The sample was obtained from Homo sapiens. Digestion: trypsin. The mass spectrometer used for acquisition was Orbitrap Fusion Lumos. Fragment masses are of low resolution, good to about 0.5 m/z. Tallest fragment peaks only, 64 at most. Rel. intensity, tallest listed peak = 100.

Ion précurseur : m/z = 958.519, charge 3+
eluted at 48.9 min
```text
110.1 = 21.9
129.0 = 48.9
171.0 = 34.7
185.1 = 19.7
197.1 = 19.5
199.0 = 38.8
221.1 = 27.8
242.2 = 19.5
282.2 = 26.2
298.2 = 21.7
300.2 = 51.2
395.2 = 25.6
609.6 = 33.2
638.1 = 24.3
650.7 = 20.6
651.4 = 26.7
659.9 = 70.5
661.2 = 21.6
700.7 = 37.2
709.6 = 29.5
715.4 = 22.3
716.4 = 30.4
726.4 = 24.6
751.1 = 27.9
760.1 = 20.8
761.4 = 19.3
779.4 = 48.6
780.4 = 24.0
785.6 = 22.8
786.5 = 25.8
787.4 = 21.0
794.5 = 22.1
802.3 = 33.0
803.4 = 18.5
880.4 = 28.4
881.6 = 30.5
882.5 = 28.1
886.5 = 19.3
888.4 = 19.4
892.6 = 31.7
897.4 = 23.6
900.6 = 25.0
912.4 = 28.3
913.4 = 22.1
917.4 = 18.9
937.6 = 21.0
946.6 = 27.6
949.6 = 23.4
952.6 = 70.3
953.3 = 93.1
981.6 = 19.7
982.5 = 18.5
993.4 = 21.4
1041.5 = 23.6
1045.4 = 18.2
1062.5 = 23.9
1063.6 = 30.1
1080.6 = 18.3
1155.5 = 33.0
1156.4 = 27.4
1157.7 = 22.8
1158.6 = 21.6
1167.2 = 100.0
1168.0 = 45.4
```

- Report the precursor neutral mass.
  2872.535 Da, from (m/z − 1.00728) × 3.

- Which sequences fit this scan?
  {"VVTLKPTVLEHTVTSLNEGEQYLFR": "near certain"}

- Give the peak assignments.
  [(110.1, "immonium H"), (171.0, "a2"), (199.0, "b2"), (282.2, "b3-18"), (300.2, "b3"), (395.2, "b4-18"), (609.6, "b11(2+)"), (659.9, "b12(2+)"), (709.6, "b13(2+)"), (726.4, "y5"), (751.1, "b14-18(2+)"), (760.1, "b14(2+)"), (794.5, "b15-18(2+)"), (892.6, "y23(3+)"), (897.4, "y15(2+)"), (900.6, "b24(3+)"), (912.4, "y7"), (917.4, "b17(2+)"), (952.6, "prec-18(3+)"), (981.6, "b18(2+)"), (1041.5, "y8"), (1062.5, "b10-18"), (1063.6, "b10-17"), (1080.6, "b10"), (1155.5, "y9"), (1156.4, "y9 13C"), (1167.2, "y20(2+)")]